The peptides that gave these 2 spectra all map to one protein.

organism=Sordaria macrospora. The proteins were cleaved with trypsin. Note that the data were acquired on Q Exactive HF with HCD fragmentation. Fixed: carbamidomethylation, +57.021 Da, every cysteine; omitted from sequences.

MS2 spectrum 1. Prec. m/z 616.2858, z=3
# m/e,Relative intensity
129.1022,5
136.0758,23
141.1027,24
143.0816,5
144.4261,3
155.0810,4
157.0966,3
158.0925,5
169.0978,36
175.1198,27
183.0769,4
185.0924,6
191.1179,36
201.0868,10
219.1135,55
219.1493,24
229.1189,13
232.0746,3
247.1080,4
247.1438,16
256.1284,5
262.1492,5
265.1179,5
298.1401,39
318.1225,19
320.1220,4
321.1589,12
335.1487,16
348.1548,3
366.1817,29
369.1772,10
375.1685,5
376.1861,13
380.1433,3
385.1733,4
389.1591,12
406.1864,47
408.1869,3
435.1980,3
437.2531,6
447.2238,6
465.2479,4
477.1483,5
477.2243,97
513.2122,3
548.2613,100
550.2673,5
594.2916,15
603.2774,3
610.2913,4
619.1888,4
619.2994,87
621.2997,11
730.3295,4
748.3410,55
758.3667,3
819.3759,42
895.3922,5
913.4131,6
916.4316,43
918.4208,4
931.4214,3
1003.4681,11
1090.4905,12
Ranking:
1) FAFVEYSSPAEAAAACR (0.99)
Annotation:
136.0758	Y immonium
141.1027	internal PA-CO
143.0816	internal AA
157.0966	internal SP-CO
158.0925	y1-NH3
169.0978	internal PA
175.1198	y1
183.0769	internal AE-H2O
185.0924	internal SP
191.1179	a2
201.0868	internal AE
219.1135	b2
219.1493	internal FV-CO
229.1189	internal VE
232.0746	internal AC
247.1438	internal FV
256.1284	internal SPA
298.1401	internal PAE
318.1225	y2-NH3
335.1487	y2
366.1817	b3
369.1772	internal PAEA
376.1861	internal FVE
380.1433	internal EYS
385.1733	internal SPAE
389.1591	y3-NH3
406.1864	y3
437.2531	a4
447.2238	internal AFVE
465.2479	b4
477.2243	y4
548.2613	y5
594.2916	b5
619.2994	y6
730.3295	y7-H2O
748.3410	y7
819.3759	y8
913.4131	b8-H2O
916.4316	y9
931.4214	b8
1003.4681	y10
1090.4905	y11

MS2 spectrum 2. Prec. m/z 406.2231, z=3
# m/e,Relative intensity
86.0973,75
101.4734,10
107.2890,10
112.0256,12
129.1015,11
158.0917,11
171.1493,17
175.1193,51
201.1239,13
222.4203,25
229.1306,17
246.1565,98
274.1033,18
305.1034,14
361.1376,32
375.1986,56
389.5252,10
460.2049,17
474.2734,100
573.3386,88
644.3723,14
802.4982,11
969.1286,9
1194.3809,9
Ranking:
1) ISSADVAVVEAR (0.99)
Annotation:
86.0973	L/I immonium
158.0917	y1-NH3
175.1193	y1
201.1239	b2
229.1306	y2-NH3
246.1565	y2
274.1033	internal SAD
361.1376	internal SSAD
375.1986	y3
474.2734	y4
573.3386	y5
644.3723	y6

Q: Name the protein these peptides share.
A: Eukaryotic translation initiation factor 3 subunit B (PRT1, A0A8S9A3D2).

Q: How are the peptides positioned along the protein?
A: FAFVEYSSPAEAAAACR (92-108), ISSADVAVVEAR (646-657).

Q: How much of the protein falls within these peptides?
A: They cover 4% of the protein, 29 of its 725 residues.